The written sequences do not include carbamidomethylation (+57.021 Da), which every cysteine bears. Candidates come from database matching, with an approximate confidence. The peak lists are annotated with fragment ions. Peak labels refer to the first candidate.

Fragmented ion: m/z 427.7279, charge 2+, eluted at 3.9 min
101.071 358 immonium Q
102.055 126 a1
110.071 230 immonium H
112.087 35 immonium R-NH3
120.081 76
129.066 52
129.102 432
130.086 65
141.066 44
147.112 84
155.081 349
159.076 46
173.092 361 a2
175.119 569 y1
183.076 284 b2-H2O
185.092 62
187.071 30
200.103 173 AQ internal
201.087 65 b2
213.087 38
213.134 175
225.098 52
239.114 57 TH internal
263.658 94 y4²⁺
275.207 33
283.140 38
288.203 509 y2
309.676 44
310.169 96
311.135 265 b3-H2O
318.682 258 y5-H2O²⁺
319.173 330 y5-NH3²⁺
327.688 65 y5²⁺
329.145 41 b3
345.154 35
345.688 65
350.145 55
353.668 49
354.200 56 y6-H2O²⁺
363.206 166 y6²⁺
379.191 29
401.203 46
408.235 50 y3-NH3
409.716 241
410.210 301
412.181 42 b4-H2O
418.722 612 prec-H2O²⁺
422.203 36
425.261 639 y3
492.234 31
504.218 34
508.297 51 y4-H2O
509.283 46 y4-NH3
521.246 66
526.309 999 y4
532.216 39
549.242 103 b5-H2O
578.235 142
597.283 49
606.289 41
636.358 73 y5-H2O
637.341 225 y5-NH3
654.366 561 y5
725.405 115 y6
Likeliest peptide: EAQTHIR
Estimated confidence: confident, 99%
Mods: none
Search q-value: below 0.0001
From protein: Dehydrogenase/reductase SDR family member 11 (DHRS11, Q6UWP2)
Position in protein: 186-192
Measured neutral mass: 853.441 Da
Order taken from the database: none

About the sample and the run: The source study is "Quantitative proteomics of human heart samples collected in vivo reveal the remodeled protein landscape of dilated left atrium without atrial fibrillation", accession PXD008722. Species of origin: Homo sapiens. Sample conditions: material: right atrium biopsy; clinical group: mitral valve regurgitation; fraction: 6. The digest was prepared with trypsin. Instrument and fragmentation method: Q Exactive, HCD.